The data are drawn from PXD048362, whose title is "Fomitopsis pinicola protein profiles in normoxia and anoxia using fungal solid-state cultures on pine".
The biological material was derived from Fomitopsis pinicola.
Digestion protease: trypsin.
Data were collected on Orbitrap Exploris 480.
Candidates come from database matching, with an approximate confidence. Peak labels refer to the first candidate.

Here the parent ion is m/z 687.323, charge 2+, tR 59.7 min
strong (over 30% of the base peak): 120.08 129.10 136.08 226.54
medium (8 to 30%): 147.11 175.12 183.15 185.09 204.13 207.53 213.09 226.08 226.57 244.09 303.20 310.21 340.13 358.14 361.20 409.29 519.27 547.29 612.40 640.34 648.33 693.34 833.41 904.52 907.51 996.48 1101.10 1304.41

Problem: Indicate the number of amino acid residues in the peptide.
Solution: Length: 11 residues.

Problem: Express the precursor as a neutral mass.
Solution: From (m/z − 1.00728) × 2 we get 1372.631 Da.

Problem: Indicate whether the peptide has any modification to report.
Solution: No modifications to list.

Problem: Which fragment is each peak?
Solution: 147.11 is y1; 361.20 is y3; 547.29 is y4; 648.33 is y5; 833.41 is y7; 996.48 is y8; 129.10 is y1-H2O; 213.09 is b2-H2O; 120.08 is Imm-F; 136.08 is Imm-Y

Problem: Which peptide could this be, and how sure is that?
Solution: ETFYGQTWDVK
Chance of being right: 99%
Not ruled out: none

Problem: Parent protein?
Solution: Gamma-butyrobetaine hydroxylase (DAEQUDRAFT_734026, A0A165KKW2, Daedalea quercina), residues 198 to 208 (shared; other genes: 1).

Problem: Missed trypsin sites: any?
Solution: No missed sites.